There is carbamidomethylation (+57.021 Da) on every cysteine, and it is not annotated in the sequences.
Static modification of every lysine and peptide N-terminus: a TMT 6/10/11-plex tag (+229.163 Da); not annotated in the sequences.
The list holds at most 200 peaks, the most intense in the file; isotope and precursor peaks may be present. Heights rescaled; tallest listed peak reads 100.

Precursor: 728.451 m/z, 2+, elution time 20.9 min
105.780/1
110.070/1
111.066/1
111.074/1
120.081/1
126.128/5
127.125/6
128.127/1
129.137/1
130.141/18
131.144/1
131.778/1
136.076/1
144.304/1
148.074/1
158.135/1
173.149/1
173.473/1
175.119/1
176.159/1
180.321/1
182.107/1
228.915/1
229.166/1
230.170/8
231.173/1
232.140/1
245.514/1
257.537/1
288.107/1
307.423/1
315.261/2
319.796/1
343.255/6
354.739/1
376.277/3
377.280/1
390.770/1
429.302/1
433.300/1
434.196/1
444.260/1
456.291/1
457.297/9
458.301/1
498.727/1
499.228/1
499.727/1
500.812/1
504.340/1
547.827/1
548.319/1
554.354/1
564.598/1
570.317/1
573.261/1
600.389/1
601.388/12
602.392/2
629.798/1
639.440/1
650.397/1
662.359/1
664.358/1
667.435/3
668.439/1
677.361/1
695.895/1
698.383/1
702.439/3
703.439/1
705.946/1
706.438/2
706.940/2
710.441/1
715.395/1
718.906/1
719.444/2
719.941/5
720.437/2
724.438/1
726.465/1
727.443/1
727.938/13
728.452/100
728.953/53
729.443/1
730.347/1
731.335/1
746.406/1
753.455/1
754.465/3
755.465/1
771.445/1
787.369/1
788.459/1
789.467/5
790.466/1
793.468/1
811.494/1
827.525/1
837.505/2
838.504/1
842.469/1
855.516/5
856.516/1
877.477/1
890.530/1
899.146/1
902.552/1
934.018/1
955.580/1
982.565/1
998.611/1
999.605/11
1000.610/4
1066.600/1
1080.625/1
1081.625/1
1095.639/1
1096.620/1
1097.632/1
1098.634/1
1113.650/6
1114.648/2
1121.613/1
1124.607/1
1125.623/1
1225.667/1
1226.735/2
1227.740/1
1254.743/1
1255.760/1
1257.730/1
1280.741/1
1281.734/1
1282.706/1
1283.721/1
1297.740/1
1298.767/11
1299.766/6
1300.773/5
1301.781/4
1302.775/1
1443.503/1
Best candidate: LNPLSTPQK
Match confidence: almost certain, 99%
Not ruled out: nothing close
PTMs: only the fixed ones
Elemental formula: C60[13C]8H116N14[15N]2O18
Intensity explained: 78%
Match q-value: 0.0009
Peak annotations: 728.452 = prec++ | 728.953 = prec++ isotope | 130.141 = reporter ion | 601.388 = y3 | 999.605 = y7 | 457.297 = b2 | 230.170 = tag ion | 127.125 = reporter ion | 343.255 = b1 | 1113.650 = y8 | 789.467 = y5 | 126.128 = reporter ion | 855.516 = b6 | 719.941 = prec-NH3++ | 1000.610 = y7 isotope | 754.465 = b5 | 376.277 = y1 | 702.439 = y4 | 667.435 = b4 | 315.261 = a1 | 719.444 = prec-H2O++ | 602.392 = y3 isotope | 1114.648 = y8 isotope | 720.437 = prec-NH3++ isotope | 837.505 = b6-H2O | 429.302 = a2 | 790.466 = y5 isotope | 856.516 = b6 isotope | 902.552 = y6 | 639.440 = a4 | 1080.625 = b8 | 458.301 = b2 isotope | 827.525 = a6 | 838.504 = b6-H2O isotope | 554.354 = b3 | 1081.625 = b8 isotope | 231.173 = tag ion isotope | 129.137 = reporter ion | 703.439 = y4 isotope | 131.144 = reporter ion | 377.280 = y1 isotope | 755.465 = b5 isotope | 1095.639 = y8-H2O | 128.127 = reporter ion | 668.439 = b4 isotope | 1097.632 = y8-NH3 isotope | 1096.620 = y8-NH3 | 504.340 = y2 | 548.319 = y8-H2O++

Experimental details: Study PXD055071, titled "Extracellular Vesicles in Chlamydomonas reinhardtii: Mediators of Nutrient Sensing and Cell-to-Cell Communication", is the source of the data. Sample from Chlamydomonas reinhardtii. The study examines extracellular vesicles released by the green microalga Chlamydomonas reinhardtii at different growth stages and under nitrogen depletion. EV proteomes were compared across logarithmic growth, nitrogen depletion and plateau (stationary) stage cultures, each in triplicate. Proteolysis: trypsin. Instrument: Orbitrap Fusion (fragmentation by HCD).